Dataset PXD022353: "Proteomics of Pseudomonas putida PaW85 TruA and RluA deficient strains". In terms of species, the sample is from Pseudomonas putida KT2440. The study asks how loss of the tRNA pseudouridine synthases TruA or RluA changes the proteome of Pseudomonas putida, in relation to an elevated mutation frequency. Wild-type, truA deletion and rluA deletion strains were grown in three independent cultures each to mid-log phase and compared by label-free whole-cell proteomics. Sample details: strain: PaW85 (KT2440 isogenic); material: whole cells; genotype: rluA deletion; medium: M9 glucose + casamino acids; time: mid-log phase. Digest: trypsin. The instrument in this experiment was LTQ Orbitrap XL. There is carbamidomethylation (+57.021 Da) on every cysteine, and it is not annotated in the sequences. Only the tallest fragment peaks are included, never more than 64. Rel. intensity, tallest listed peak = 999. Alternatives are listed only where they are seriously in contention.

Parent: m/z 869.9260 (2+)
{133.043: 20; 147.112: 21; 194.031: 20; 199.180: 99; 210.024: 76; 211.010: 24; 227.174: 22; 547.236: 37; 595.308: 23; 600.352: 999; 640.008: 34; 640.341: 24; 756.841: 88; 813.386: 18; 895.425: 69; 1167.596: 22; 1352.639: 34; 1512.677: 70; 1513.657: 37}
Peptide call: IICTENIHYGEYVK
ID confidence: 0.90
Other contenders: -
Formula: C78H119N19O24S; Calculated monoisotopic mass: 1737.8396 Da; Mass error: -1.2 ppm; Explained intensity: 27%; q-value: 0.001; Protein: Transcriptional regulator, TetR family (PP_3527, Q88H38); Location: 123-136; Observed mass: 1737.837 Da
Ions assigned: [(199.180, "a2"), (756.841, "y12^2"), (1512.677, "y12"), (895.425, "y7"), (1352.639, "y11"), (595.308, "y5"), (227.174, "b2"), (147.112, "y1"), (133.043, "imm(C(cam))"), (813.386, "y13^2")]